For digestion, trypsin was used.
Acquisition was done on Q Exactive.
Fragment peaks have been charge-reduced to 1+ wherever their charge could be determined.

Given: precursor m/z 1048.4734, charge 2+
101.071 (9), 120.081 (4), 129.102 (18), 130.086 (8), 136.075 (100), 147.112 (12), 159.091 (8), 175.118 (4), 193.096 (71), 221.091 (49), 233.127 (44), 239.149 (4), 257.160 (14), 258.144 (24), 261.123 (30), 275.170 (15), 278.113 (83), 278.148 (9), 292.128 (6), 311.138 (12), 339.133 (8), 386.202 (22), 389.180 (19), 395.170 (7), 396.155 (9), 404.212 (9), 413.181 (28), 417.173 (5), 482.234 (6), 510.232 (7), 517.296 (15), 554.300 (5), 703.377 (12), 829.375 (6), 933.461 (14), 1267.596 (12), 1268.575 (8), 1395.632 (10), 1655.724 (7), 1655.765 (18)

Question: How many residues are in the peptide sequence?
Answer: It contains 17 residues.

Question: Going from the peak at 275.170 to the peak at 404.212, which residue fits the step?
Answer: Here the gap is 129.042, a match for glutamate (E) with its residue mass of 129.043.

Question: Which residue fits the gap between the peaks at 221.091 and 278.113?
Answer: The peaks are 57.022 apart, matching glycine (G) with residue mass 57.021.

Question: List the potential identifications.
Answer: GYGYPYQGNYTEWLEQK
Estimated confidence: firm
Lower-ranked matches: nothing close

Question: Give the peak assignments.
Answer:
147.112: y1+
275.170: y2+
404.212: y3+
517.296: y4+
703.377: y5+
933.461: y7+
1267.596: y10+
1655.765: y13+
221.091: b2+
278.113: b3+
129.102: y1-H2O+
130.086: y1-NH3+
257.160: y2-H2O+
258.144: y2-NH3+
386.202: y3-H2O+
193.096: a2+
233.127: internal-YP-CO
261.123: internal-YP
292.128: internal-YQ
389.180: internal-PYQ
417.173: internal-TEW
101.071: imm Q
136.075: imm Y
159.091: imm W

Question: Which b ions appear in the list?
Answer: b2 and b3.

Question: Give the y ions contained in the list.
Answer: y1, y2, y3, y4, y5, y7, y10 and y13.